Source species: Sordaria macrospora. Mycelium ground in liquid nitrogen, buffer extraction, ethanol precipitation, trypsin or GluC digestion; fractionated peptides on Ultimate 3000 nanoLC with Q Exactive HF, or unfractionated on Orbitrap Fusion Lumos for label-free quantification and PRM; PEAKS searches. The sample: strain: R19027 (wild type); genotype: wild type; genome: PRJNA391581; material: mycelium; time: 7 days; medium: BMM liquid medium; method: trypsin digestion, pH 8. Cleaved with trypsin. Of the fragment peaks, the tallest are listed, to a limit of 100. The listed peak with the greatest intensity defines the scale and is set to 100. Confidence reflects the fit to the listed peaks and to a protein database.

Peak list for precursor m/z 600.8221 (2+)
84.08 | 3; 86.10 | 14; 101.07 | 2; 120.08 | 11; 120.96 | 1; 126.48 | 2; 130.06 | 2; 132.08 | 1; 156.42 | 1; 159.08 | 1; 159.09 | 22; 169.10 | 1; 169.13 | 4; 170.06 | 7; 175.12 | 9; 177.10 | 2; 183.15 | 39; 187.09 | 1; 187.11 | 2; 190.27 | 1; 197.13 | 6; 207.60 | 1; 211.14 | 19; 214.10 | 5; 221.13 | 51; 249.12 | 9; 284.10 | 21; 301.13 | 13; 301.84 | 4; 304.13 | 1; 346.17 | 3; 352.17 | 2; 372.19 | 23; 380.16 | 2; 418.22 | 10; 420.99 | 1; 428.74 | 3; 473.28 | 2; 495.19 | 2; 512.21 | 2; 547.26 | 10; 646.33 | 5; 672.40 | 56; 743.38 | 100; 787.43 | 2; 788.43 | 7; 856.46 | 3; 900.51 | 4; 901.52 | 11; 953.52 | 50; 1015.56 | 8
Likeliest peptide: WNLDPSSIIR - fairly high
Molecular formula: C54H85N15O16
Calculated monoisotopic mass: 1199.6299 Da
Precursor error: -0.2 ppm
Bond coverage: 4 of 9
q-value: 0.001
Protein: Grh/CP2 DB domain-containing protein (SMACR_06421, A0A8S8ZEQ4)
Position in protein: 715-724
Protein's organism: Sordaria macrospora
Neutral mass: 1199.630 Da
Order not shown by the fragments: W1-N2, P5-I9
Peaks accounted for:
y1	175.12
y6	672.40
y7	787.43
y8	900.51
b2	301.13
b2-NH3	284.10
b4-NH3	512.21
imm(L/I)	86.10
imm(W)	159.09